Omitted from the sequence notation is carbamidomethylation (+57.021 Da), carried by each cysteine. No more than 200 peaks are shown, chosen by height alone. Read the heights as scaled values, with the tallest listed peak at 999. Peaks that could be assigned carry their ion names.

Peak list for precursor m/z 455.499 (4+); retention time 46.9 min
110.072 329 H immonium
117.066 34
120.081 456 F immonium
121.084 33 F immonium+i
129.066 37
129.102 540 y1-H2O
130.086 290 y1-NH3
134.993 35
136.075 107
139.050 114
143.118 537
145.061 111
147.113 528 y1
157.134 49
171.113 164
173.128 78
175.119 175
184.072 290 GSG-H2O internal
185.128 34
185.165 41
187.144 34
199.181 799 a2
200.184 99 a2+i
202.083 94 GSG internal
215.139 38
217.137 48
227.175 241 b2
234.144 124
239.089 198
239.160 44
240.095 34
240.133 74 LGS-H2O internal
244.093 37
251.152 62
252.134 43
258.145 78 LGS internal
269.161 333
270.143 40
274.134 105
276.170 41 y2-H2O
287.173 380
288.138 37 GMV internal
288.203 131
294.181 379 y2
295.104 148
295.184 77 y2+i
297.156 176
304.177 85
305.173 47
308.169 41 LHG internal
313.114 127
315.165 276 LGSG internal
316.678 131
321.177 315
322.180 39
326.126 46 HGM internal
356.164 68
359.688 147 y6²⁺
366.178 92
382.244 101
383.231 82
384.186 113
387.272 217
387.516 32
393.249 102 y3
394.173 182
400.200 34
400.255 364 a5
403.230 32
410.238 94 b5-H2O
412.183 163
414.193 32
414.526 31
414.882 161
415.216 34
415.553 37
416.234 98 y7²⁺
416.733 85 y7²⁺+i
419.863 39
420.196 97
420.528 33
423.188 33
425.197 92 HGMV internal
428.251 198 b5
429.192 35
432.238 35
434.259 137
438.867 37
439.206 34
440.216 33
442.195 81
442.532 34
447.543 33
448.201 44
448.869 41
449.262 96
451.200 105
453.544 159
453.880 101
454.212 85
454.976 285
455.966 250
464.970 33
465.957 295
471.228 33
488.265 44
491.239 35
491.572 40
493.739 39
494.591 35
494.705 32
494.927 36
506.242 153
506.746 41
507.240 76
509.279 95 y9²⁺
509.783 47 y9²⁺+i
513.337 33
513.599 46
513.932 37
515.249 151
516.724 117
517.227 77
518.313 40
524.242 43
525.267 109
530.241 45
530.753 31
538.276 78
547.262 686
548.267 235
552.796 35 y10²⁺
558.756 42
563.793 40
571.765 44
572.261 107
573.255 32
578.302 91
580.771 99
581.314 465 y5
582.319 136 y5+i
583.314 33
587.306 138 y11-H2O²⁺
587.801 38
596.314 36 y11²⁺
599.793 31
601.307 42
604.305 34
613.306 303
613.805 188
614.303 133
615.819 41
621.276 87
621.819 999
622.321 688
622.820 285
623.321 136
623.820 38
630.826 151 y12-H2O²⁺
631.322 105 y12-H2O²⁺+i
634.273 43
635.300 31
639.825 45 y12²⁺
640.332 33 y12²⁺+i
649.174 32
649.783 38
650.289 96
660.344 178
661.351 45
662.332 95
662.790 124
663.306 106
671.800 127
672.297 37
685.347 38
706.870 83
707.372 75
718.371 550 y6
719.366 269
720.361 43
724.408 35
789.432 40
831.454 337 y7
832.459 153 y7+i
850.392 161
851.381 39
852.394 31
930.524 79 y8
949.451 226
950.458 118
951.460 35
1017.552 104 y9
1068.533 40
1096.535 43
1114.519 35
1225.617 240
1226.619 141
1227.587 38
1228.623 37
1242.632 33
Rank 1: ILGSGISSSSVLHGMVFK, confident, 99%
Mods: none | Chemical formula: C81H135N21O24S | Share of listed intensity explained: 34% | Bonds covered: 13 of 17 | Source protein: T-complex protein 1 subunit theta (CCT8, P50990) | Location: 207-224 | Organism: Homo sapiens

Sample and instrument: The sample is from Homo sapiens. Digestion protease: trypsin. Fragmented by HCD.